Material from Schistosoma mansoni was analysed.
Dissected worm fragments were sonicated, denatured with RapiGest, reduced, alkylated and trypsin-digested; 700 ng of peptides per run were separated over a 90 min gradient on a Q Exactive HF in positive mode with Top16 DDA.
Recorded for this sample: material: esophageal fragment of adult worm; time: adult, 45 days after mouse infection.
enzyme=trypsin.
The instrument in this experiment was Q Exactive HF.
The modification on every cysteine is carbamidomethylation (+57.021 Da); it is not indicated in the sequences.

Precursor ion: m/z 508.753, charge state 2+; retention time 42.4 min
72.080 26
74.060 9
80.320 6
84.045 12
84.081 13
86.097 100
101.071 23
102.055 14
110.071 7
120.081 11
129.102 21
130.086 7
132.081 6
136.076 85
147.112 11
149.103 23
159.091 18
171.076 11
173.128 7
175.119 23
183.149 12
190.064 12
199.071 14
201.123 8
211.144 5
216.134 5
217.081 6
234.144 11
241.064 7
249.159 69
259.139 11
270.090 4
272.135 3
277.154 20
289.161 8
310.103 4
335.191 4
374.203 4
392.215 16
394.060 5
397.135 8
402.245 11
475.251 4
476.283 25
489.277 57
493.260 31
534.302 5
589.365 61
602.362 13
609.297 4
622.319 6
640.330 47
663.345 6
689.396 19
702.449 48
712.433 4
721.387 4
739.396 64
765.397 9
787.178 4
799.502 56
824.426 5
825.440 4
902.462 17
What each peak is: 175.119 y1, 289.161 y2, 402.245 y3, 489.277 y4, 602.362 y5, 689.396 y6, 199.071 b2, 272.135 y2-NH3, 310.103 b3-H2O, 397.135 b4-H2O, 84.045 a1, 171.076 a2, 86.097 L/I immonium, 101.071 Q immonium, 102.055 E immonium
Match: (pyro)-QSESLSINR
Estimated probability: 99%
Molecular formula: C41H69N13O17; Calculated monoisotopic mass: 1015.4934 Da; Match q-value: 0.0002; Taxon: Schistosoma mansoni; Neutral mass: 1015.491 Da; Order not shown by the fragments: Q1-S2
Apparently also in the isolation window: LYVFTGTSK, 2+, precursor 508.28. Ions: 147.112 y1, 234.144 y2, 277.154 b2, 335.191 y3, 392.215 y4, 493.260 y5, 640.330 y6, 739.396 y7, 902.462 y8